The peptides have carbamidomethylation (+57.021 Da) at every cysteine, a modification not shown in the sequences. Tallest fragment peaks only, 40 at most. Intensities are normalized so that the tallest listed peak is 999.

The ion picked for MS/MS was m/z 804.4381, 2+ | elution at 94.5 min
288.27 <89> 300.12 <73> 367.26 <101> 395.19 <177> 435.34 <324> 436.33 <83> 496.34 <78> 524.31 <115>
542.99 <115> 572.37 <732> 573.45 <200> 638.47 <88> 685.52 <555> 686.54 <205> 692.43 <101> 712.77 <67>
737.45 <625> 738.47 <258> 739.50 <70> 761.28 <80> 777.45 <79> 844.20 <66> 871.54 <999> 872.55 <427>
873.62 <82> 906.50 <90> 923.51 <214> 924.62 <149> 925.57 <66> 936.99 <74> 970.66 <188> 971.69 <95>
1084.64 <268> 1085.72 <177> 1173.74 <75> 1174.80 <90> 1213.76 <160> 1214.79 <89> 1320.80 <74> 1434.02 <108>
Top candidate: (pyro)-QIGLENVWLHFIR (almost certain, 99%)
Modified residues: cyclisation to pyroglutamate on the N-terminus | Chemical formula: C77H114N20O18 | Calculated mass: 1606.8620 Da | Error: -0.2 ppm | Bonds covered: 9 of 12 | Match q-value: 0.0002 | Species: Ovis aries | Neutral mass: 1606.862 Da | Residues the ladder does not order: Q1-I2, G3-L4, I12-R13
Explained peaks:
* 288.27 = y2
* 435.34 = y3
* 572.37 = y4
* 685.52 = y5
* 871.54 = y6
* 970.66 = y7
* 1084.64 = y8
* 542.99 = y8++
* 1213.76 = y9
* 692.43 = y11++
* 395.19 = b4
* 524.31 = b5
* 638.47 = b6
* 737.45 = b7
* 923.51 = b8
* 1173.74 = b10
* 1320.80 = b11
* 906.50 = b8-NH3
* 367.26 = a4
* 496.34 = a5
* 573.45 = y4 iso1
* 686.54 = y5 iso1
* 738.47 = b7 iso1
* 872.55 = y6 iso1
* 924.62 = b8 iso1
* 971.69 = y7 iso1
* 1085.72 = y8 iso1
* 1214.79 = y9 iso1

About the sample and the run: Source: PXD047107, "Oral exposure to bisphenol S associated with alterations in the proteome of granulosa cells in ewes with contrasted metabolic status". Source species: Ovis aries. The study examines how chronic oral bisphenol S exposure (0 or 50 µg/kg/day) affects the granulosa cell proteome of ewes on restricted or well-fed diets, in a 2x2 design with 4 pooled biological replicates per group. Conditions of this sample: strain: Ile-de-France; material: granulosa cells from preovulatory follicles; fraction: gel band 1. For digestion, trypsin was used. The peptides were measured on LTQ Orbitrap Velos. Fragment tolerance: 0.5 m/z.